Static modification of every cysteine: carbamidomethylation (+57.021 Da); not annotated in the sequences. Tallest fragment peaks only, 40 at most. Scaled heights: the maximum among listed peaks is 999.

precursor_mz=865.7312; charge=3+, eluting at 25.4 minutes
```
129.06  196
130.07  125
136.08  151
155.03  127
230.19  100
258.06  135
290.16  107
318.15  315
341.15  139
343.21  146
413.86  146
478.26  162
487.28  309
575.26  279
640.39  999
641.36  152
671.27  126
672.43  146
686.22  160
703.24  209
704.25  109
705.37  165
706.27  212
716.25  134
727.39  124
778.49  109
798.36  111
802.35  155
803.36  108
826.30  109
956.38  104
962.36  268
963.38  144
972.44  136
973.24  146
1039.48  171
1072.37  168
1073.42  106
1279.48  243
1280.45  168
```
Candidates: {"WAPNENNM(+15.99)VIMPGYCVQGTVGNK": 0.98}
PTMs: oxidation on M8
Calculated mass: 2594.1716 Da
Mass error: +0.1 ppm
Intensity explained: 66%
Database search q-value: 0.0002
Precursor neutral mass: 2594.172 Da
Stretches of unproven order: W1-A2, P3-N7, P12-Y14, T19-V20, G21-K23
Marked peaks:
318.15 y(3)
575.26 y(6)
703.24 y(7)
802.35 y(8)
962.36 y(9)
1279.48 y(12)
640.39 y(12)++
706.27 y(13)++
258.06 b(2)
826.30 b(7)
973.24 b(8)
487.28 b(8)++
1072.37 b(9)
1039.48 b(18)++
129.06 y(1)-H2O
686.22 y(7)-NH3
136.08 imm Y
704.25 y(7) isotope
963.38 y(9) isotope
1073.42 b(9) isotope
1280.45 y(12) isotope

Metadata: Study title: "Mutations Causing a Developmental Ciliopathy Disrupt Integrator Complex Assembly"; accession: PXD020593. Species listed for the study: Drosophila melanogaster and Homo sapiens. The study identifies INTS13 germline variants in families with an oral-facial-digital ciliopathy and tests how they affect Integrator complex assembly. These runs are affinity pull-downs from nuclear extracts of S2 cells expressing tagged wild-type INTS13, the two patient-derived INTS13 variants, or INTS15, compared with control pull-downs, to identify co-purifying Integrator subunits. The sample was digested using trypsin. Tandem mass spectra were obtained on Orbitrap Fusion. Expect fragment mass errors of up to 0.5 m/z.